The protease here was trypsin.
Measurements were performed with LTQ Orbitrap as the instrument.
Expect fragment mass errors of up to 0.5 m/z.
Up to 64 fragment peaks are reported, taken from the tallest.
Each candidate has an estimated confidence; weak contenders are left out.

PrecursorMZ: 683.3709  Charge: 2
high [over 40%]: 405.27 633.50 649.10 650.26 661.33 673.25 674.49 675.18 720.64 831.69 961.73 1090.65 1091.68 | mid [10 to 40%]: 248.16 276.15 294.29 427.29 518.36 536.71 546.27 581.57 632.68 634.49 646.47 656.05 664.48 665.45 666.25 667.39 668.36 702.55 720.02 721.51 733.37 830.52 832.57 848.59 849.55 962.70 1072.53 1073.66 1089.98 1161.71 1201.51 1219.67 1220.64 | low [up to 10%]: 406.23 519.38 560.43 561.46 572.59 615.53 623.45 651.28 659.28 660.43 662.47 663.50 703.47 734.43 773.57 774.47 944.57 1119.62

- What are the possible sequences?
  {"(cam)-FAELQSPNKFK": "90%"}

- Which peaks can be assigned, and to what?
  248.16: a2+; 276.15: b2+; 294.29: y2+; 405.27: b3+; 406.23: b3+ M+1; 518.36: b4+; 581.57: y10++; 633.50: y5+; 634.49: y5+ M+1; 646.47: b5+; 720.64: y6+; 721.51: y6+ M+1; 733.37: b6+; 734.43: b6+ M+1; 830.52: b7+; 848.59: y7+; 849.55: y7+ M+1; 944.57: b8+; 961.73: y8+; 962.70: y8+ M+1; 1072.53: b9+; 1073.66: y9-NH3+; 1090.65: y9+; 1091.68: y9+ M+1; 1161.71: y10+; 1219.67: b10+; 1220.64: b10+ M+1

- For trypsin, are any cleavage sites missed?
  The missed-cleavage count is 1, with no cut after K9.

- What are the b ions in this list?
  b2, b3, b4, b5, b6, b7, b8, b9 and b10.